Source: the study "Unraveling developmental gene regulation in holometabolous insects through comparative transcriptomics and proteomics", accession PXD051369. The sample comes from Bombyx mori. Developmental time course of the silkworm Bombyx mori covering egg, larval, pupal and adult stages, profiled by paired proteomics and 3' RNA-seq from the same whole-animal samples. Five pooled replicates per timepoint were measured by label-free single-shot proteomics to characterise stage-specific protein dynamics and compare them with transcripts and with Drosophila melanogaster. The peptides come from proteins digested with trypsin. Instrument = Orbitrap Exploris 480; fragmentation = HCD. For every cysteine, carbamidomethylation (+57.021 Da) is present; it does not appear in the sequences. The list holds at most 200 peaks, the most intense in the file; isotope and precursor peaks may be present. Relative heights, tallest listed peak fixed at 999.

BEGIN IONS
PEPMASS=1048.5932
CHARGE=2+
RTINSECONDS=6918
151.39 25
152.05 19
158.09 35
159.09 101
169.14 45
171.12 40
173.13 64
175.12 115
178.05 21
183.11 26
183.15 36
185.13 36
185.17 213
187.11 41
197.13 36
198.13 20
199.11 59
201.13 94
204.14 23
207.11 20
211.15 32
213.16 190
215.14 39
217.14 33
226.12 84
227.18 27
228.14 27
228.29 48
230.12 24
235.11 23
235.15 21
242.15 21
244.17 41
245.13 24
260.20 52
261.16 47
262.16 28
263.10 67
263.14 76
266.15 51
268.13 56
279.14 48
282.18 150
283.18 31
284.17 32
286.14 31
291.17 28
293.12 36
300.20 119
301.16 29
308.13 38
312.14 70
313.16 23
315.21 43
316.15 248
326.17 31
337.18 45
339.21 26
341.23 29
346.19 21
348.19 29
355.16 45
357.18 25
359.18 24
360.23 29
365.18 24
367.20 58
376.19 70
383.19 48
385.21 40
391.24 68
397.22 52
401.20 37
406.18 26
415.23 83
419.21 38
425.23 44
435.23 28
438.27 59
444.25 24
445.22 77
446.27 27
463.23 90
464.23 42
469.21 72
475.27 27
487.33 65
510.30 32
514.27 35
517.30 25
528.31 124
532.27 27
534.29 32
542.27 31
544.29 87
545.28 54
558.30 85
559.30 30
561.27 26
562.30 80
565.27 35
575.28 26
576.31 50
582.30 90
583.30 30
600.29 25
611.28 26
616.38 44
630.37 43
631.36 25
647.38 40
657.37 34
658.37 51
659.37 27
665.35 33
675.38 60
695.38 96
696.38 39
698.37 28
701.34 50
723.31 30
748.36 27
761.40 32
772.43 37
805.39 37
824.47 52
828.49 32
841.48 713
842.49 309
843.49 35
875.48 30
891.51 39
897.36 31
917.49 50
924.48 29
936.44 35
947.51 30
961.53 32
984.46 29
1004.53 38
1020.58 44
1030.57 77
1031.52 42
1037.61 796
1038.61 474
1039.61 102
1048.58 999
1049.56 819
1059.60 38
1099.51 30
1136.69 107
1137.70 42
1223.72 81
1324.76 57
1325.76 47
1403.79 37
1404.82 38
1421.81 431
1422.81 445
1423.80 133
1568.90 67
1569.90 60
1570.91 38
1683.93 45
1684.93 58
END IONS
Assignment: IVSLDFPTSVPVPQENLIK, 0.99
Formula: C97H158N22O29; Theoretical neutral mass: 2095.1565 Da; Error: +7.3 ppm; Bonds covered: 13 of 18; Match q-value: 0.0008; Order not shown by the fragments: I1-V2, P11-V12, P13-Q14, N16-L17, I18-K19
Peak annotations: [(169.14, "int(VP-CO)"), (171.12, "int(PT-CO)"), (173.13, "int(SL-CO)"), (183.11, "int(SL-H2O)"), (185.17, "a(2)"), (187.11, "int(VS)"), (197.13, "int(VP)"), (199.11, "int(PT)"), (201.13, "int(SL)"), (213.16, "b(2)"), (217.14, "int(FP-CO)"), (226.12, "int(PQ)"), (227.18, "int(LI)"), (228.14, "int(NL)"), (235.11, "int(DF-CO)"), (245.13, "int(FP)"), (260.20, "y(2)"), (263.10, "int(DF)"), (268.13, "int(PTS-H2O)"), (282.18, "b(3)-H2O"), (283.18, "b(3)-H2O 13C"), (286.14, "int(PTS)"), (300.20, "b(3)"), (316.15, "int(SLD)"), (355.16, "int(PQE)"), (357.18, "int(ENL)"), (376.19, "int(LDF)"), (385.21, "int(PTSV)"), (463.23, "int(SLDF)"), (464.23, "int(SLDF) 13C"), (469.21, "int(PQEN)"), (487.33, "y(4)"), (510.30, "y(9)-H2O^2+"), (528.31, "b(5)"), (616.38, "y(5)"), (657.37, "b(6)-H2O"), (675.38, "b(6)"), (695.38, "int(PQENLI)"), (696.38, "int(PQENLI) 13C"), (772.43, "b(7)"), (824.47, "y(7)-NH3"), (841.48, "y(7)"), (842.49, "y(7) 13C"), (843.49, "y(7) 13C2"), (1020.58, "y(9)-NH3"), (1037.61, "y(9)"), (1038.61, "y(9) 13C"), (1039.61, "y(9) 13C2"), (1059.60, "b(10)"), (1136.69, "y(10)"), (1223.72, "y(11)"), (1324.76, "y(12)"), (1325.76, "y(12) 13C"), (1403.79, "y(13)-H2O"), (1421.81, "y(13)"), (1422.81, "y(13) 13C"), (1568.90, "y(14)"), (1569.90, "y(14) 13C"), (1570.91, "y(14) 13C2"), (1683.93, "y(15)"), (1684.93, "y(15) 13C")]